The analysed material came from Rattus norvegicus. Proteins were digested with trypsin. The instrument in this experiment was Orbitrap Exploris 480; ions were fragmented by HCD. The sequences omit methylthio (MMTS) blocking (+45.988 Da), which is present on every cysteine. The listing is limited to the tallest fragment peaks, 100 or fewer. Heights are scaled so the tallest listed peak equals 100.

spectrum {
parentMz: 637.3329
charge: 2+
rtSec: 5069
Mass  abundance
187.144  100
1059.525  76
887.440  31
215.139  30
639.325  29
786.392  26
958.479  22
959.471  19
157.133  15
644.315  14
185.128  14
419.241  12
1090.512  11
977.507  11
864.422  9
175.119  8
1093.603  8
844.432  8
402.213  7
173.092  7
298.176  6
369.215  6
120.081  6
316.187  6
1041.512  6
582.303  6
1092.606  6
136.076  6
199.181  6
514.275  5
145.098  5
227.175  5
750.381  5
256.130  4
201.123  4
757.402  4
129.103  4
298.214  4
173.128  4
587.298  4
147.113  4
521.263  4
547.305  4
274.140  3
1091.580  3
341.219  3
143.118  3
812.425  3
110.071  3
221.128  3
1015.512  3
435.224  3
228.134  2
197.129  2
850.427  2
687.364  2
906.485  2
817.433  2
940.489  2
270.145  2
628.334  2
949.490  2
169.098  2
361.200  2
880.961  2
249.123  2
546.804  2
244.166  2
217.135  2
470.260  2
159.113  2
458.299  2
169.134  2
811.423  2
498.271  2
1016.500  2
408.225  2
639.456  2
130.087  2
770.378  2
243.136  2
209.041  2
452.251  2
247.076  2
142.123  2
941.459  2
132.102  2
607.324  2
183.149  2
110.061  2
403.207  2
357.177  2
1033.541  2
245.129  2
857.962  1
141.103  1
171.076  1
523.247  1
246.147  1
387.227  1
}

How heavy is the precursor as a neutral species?
(m/z − 1.00728) × 2 = 1272.651 Da.

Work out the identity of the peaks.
{"175.119": "y1", "419.241": "y3", "582.303": "y4", "639.325": "y5", "786.392": "y6", "887.440": "y7", "958.479": "y8", "1059.525": "y9", "215.139": "b2", "316.187": "b3", "387.227": "b4", "402.213": "y3-NH3", "941.459": "y8-NH3", "1041.512": "y9-H2O", "521.263": "y9-H2O(2+)", "197.129": "b2-H2O", "298.176": "b3-H2O", "369.215": "b4-H2O", "470.260": "b5-H2O", "187.144": "a2", "145.098": "internal-TA-CO", "173.092": "internal-TA", "217.135": "internal-PF-CO", "221.128": "internal-TF-CO", "245.129": "internal-PF", "249.123": "internal-TF", "256.130": "internal-TAT-H2O", "274.140": "internal-TAT", "120.081": "immonium F", "136.076": "immonium Y"}

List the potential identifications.
* TITATFGYPFR (secure, 99%)

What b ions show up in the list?
b2, b3 and b4.

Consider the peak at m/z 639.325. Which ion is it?
m/z 639.325, ion y5, the last 5 residues (GYPFR), charge 1+.

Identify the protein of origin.
Synaptophysin-like 1 (Sypl1, A0A8I6A9F2), residues 140 to 150 (not unique: other genes encoding it, 1).